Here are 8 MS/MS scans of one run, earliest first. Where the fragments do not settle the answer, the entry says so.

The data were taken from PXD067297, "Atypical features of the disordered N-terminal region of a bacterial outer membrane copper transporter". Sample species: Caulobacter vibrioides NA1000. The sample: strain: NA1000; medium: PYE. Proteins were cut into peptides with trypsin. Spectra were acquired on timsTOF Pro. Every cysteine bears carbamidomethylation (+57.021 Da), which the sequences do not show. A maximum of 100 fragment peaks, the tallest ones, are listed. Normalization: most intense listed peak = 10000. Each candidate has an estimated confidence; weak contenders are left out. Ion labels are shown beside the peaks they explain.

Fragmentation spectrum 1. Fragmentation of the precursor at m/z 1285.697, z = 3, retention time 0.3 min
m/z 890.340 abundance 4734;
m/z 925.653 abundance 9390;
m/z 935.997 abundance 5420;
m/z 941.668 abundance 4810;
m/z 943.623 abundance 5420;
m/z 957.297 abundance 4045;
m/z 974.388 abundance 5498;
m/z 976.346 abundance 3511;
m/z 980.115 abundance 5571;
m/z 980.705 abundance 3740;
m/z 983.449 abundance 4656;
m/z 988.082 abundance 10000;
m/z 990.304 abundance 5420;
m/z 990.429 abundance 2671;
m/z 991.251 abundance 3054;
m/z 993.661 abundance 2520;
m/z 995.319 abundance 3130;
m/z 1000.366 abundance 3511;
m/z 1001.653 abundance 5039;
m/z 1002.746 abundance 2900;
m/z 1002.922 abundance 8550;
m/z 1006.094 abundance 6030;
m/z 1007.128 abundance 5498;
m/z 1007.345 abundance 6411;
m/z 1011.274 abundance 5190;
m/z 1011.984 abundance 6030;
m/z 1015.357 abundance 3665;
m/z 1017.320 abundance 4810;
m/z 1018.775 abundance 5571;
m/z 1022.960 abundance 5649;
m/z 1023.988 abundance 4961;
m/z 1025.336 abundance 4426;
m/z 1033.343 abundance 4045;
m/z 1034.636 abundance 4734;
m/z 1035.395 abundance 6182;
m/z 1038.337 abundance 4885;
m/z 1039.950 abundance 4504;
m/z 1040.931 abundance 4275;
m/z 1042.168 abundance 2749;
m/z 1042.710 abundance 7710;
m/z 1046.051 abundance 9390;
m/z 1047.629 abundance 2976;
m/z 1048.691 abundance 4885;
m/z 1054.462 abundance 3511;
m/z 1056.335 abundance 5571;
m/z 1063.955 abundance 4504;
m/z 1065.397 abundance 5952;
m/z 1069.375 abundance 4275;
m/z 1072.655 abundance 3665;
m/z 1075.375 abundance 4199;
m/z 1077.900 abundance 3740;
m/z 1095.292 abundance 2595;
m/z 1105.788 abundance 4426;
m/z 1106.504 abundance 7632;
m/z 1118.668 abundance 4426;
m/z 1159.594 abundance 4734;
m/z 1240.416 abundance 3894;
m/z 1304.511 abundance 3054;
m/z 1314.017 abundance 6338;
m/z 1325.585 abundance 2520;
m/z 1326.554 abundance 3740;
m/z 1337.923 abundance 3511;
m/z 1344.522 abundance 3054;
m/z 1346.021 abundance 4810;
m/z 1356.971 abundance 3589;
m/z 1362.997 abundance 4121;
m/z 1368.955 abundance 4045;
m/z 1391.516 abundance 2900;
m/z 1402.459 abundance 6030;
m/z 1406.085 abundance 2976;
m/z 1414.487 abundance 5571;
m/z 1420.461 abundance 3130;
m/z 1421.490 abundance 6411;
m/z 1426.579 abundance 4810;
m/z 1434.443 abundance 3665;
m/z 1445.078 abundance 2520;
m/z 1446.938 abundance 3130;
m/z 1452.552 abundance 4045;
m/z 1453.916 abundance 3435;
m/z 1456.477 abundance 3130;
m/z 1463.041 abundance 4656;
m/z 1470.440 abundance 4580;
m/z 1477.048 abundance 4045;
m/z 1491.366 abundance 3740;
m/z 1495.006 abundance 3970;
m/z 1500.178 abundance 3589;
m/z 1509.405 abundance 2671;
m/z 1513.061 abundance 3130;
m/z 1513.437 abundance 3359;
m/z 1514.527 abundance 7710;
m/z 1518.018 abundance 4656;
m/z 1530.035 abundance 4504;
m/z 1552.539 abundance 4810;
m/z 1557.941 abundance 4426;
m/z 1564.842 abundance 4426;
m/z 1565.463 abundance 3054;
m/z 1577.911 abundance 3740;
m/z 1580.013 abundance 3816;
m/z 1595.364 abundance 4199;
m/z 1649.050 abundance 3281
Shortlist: no peptide assigned

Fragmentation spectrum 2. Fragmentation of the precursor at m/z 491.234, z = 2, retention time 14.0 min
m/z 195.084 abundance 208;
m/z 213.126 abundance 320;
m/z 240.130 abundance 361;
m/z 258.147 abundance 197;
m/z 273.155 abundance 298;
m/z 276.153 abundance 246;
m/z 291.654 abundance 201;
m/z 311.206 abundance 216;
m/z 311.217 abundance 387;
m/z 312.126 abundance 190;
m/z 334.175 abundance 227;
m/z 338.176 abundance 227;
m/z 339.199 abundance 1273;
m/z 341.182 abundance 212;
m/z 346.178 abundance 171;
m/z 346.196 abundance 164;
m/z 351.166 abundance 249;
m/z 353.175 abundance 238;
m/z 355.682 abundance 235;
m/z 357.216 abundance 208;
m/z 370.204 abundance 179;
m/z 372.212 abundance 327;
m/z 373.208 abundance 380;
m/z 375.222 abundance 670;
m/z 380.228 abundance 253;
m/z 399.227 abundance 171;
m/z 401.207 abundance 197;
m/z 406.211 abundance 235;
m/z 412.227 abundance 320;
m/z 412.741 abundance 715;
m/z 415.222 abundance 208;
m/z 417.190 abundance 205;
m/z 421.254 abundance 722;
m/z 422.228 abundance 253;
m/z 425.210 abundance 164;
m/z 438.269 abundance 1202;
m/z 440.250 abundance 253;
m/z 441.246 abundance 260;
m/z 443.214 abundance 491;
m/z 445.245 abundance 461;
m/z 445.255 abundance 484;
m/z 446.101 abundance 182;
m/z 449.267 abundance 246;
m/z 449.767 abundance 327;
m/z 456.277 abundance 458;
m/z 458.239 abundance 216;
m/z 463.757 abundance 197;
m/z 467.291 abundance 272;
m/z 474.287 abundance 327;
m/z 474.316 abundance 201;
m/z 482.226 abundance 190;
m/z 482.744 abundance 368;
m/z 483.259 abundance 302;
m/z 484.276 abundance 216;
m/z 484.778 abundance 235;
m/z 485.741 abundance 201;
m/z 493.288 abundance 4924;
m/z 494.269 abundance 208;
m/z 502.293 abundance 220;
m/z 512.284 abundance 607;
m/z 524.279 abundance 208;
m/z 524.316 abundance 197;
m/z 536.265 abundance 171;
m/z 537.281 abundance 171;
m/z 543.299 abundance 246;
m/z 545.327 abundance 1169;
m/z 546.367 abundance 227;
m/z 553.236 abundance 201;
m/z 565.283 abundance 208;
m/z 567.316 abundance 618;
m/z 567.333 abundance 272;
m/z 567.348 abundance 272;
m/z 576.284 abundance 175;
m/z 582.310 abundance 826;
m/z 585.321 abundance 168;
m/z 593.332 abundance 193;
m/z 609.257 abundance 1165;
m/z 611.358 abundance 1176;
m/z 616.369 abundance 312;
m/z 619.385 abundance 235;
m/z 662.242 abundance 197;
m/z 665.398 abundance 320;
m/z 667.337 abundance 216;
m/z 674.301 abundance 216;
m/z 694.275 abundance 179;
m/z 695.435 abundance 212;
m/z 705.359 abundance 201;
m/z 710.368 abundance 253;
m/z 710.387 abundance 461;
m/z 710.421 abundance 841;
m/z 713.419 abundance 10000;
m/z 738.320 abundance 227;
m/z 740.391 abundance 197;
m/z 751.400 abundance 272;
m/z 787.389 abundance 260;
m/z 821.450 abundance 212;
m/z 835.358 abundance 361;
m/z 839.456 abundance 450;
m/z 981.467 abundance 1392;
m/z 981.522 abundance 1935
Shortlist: unknown

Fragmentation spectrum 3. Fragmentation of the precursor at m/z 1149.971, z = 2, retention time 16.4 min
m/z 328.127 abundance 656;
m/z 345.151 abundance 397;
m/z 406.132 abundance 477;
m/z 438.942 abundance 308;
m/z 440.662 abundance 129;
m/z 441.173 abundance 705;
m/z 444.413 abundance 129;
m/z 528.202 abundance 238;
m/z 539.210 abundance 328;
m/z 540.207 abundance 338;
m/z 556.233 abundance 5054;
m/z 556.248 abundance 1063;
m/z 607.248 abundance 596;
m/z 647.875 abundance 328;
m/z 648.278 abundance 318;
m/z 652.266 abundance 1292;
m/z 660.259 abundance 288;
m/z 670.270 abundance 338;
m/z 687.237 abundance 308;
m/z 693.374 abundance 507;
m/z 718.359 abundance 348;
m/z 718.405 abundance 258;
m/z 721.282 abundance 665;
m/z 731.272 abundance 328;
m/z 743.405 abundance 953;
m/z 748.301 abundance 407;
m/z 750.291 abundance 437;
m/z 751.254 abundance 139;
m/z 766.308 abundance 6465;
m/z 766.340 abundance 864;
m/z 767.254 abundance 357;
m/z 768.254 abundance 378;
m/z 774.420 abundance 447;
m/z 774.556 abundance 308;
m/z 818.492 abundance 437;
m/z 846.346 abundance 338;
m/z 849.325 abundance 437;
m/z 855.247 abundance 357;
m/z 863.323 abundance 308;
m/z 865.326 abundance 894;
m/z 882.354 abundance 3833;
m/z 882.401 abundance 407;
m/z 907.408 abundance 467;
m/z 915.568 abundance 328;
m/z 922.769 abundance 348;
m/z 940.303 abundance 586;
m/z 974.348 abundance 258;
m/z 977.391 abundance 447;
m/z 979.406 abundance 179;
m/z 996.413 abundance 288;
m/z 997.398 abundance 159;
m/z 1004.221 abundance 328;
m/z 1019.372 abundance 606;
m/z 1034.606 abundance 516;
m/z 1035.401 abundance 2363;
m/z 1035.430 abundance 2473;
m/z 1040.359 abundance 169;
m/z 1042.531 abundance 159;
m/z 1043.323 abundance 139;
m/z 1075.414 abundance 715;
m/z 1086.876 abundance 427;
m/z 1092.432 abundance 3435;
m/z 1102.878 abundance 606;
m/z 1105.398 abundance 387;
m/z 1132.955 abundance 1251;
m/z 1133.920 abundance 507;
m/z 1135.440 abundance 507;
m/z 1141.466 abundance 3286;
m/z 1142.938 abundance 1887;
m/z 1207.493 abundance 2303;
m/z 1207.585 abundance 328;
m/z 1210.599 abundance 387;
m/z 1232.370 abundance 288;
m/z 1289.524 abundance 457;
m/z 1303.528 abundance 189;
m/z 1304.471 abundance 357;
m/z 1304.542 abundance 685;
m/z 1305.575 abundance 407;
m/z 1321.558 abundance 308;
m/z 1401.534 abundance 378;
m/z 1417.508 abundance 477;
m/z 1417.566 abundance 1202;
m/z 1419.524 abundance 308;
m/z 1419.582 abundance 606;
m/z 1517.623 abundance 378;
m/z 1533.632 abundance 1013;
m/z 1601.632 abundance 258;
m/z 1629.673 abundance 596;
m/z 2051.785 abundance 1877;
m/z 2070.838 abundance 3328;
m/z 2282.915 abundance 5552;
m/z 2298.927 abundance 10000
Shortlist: unassigned

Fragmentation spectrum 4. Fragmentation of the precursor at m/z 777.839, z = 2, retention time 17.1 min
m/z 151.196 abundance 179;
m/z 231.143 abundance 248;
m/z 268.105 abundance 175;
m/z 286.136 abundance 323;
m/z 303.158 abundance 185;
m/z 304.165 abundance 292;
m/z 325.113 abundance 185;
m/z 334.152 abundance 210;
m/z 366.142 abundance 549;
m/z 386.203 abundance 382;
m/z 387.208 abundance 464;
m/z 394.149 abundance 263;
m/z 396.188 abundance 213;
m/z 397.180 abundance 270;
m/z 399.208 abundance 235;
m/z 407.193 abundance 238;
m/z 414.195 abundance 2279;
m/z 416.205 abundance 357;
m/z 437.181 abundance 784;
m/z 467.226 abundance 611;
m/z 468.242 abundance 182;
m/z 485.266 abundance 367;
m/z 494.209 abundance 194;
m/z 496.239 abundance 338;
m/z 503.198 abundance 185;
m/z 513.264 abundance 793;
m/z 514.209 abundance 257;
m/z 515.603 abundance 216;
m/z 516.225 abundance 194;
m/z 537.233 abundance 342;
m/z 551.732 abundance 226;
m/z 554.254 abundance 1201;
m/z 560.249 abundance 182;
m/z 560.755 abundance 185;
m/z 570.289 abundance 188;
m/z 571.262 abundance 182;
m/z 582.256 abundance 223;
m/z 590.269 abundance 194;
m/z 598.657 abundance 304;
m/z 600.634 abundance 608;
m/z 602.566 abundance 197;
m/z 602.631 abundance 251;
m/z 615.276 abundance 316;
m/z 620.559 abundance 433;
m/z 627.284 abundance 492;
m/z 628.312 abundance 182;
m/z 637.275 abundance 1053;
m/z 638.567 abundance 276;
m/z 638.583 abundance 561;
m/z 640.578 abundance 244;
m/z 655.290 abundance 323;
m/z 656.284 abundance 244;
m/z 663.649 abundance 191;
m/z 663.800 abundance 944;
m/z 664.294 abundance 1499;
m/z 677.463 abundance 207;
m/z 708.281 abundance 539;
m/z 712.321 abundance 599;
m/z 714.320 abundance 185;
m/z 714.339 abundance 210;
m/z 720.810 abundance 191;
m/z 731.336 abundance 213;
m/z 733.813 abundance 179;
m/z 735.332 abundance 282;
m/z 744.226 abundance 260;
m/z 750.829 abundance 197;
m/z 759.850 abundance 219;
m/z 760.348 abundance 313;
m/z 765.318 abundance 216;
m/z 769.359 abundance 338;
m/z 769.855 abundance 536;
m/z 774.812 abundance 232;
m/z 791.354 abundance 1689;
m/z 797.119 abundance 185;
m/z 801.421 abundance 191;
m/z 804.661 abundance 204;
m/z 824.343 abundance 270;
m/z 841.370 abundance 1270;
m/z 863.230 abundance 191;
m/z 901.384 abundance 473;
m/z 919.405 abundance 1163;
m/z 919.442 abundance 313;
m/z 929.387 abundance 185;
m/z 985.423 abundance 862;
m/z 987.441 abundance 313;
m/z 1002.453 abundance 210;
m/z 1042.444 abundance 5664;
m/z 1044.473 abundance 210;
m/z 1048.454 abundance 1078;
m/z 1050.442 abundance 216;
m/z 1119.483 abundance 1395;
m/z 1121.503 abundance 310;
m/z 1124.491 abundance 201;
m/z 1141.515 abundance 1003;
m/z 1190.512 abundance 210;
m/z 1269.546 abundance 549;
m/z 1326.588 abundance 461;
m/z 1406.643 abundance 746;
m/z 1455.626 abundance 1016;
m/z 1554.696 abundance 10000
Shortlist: no reliable match

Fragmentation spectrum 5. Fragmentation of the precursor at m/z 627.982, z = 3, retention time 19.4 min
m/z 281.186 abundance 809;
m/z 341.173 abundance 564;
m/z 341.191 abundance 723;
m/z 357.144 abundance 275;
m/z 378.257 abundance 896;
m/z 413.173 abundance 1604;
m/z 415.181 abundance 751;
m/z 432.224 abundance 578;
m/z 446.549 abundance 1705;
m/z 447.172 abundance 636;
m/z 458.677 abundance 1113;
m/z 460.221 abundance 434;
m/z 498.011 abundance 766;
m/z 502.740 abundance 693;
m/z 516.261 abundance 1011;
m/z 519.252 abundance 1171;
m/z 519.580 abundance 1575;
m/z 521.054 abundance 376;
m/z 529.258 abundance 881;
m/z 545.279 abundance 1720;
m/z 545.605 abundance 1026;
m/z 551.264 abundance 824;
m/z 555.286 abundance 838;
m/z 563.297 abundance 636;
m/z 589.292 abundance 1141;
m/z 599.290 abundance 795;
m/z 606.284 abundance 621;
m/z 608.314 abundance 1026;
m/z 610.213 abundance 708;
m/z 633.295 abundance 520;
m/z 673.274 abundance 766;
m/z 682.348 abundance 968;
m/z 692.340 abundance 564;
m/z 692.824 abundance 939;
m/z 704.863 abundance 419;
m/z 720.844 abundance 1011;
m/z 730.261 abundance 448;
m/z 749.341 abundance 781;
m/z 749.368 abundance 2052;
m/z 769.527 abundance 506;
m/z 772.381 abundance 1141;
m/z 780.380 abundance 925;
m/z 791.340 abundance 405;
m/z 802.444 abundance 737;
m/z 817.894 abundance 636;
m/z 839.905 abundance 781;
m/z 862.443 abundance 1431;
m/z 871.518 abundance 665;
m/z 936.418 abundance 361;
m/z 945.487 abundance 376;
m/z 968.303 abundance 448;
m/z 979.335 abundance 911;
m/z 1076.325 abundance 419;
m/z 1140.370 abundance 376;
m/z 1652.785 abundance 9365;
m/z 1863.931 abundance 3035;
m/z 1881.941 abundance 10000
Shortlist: unidentified

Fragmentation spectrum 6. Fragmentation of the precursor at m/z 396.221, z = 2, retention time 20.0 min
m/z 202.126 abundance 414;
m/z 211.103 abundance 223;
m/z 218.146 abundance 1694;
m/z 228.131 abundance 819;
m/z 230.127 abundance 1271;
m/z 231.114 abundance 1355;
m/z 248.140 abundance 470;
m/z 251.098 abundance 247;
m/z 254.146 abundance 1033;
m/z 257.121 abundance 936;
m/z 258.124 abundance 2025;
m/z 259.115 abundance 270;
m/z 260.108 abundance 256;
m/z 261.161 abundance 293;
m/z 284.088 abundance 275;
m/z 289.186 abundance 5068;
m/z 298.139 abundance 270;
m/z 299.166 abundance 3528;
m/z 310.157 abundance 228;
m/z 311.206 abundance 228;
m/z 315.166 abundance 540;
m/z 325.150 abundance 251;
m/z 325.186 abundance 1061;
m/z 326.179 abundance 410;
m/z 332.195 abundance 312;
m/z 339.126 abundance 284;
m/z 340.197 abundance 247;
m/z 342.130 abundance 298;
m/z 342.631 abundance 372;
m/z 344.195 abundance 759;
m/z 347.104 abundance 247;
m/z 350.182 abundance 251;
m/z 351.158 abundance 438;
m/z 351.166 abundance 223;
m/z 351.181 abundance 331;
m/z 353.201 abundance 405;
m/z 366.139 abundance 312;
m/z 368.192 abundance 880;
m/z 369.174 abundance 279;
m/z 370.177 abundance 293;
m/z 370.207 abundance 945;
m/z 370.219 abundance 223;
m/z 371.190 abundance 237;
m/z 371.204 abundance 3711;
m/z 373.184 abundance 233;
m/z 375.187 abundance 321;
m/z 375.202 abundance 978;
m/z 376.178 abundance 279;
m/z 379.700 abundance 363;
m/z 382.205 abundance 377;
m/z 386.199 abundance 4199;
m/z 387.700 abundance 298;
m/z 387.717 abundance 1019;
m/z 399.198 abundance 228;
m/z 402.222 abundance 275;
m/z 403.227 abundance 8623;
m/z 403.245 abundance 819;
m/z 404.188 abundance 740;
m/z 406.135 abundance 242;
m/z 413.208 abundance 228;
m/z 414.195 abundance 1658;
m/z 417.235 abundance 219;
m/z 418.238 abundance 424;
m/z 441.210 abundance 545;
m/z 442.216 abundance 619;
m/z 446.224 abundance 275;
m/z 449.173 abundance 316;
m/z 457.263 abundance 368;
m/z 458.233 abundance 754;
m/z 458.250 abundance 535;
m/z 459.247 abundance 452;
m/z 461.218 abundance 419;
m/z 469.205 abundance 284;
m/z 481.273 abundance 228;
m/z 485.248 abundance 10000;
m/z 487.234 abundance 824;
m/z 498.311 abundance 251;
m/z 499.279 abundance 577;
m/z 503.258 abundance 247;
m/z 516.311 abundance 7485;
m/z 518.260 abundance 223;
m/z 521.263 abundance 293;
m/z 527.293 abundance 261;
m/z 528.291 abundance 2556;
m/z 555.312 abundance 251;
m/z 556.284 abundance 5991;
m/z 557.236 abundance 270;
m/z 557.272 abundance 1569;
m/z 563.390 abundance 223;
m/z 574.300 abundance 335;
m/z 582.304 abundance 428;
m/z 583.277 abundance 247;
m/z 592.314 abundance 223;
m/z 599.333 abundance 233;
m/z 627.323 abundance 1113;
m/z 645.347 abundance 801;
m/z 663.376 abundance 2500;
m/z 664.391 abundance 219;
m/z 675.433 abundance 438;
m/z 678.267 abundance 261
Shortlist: none found

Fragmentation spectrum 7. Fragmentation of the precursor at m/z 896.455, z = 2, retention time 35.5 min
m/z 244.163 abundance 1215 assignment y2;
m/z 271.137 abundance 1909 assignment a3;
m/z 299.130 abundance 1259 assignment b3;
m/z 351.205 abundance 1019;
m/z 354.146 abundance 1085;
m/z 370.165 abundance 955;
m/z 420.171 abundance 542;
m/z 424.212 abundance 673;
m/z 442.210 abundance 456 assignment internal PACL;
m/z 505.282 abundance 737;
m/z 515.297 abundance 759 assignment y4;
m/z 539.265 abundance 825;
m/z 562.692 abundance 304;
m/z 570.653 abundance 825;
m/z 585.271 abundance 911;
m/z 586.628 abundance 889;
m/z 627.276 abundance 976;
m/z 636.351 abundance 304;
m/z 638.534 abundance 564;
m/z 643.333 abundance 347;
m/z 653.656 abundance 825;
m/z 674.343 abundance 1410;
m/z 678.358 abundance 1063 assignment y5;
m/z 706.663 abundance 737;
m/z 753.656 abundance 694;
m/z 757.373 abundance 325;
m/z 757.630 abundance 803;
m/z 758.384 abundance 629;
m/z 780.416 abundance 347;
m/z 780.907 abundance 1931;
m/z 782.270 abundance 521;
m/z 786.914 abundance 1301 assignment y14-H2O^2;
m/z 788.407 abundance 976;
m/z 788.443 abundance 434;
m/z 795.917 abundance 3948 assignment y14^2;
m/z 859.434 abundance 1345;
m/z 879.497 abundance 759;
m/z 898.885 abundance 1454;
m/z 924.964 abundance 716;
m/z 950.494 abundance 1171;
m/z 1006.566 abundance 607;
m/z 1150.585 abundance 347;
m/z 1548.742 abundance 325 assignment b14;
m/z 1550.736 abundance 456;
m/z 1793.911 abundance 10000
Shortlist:
1. SNPACLISAVTYRDPK: 60%
2. something unlisted: 40%

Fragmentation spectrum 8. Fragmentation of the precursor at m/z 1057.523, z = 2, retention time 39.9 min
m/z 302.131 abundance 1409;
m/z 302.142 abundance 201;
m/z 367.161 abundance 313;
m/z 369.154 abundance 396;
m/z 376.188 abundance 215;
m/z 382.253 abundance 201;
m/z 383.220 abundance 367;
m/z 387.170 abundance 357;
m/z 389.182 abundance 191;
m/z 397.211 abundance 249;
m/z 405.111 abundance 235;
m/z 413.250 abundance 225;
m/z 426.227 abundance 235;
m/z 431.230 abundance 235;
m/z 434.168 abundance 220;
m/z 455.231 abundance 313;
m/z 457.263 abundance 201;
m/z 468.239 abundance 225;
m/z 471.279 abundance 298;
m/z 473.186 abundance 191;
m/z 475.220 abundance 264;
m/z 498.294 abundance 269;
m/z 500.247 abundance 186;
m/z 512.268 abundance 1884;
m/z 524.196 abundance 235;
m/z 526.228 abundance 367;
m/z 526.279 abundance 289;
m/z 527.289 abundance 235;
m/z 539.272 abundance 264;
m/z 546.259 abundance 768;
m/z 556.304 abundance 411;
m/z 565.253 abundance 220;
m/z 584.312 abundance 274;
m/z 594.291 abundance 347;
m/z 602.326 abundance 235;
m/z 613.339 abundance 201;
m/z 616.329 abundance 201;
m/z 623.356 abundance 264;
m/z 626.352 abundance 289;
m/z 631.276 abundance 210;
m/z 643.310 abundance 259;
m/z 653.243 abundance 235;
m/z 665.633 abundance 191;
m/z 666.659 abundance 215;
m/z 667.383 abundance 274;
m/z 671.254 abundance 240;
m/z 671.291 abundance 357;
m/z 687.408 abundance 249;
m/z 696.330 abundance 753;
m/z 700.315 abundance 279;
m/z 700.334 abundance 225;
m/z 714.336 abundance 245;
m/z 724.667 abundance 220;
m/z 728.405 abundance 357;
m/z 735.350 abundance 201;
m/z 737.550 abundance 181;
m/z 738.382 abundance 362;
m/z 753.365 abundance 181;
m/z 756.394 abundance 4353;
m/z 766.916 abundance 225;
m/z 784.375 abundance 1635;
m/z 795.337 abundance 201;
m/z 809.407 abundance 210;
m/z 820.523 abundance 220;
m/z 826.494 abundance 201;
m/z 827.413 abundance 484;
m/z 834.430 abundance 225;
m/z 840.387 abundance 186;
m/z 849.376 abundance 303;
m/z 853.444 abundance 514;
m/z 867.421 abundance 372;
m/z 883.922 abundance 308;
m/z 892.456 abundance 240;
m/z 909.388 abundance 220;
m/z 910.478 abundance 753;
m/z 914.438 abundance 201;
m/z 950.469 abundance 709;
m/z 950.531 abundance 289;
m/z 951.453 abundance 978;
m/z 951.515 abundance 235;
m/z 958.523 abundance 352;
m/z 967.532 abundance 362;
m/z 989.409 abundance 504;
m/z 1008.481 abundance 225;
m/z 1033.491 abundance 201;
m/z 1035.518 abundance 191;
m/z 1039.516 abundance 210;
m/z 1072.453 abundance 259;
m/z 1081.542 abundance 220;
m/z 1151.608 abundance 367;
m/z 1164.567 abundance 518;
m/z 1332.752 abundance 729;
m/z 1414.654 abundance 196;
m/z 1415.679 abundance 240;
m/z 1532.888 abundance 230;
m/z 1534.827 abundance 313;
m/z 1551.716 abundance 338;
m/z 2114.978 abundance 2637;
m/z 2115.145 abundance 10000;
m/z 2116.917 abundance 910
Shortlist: no confident match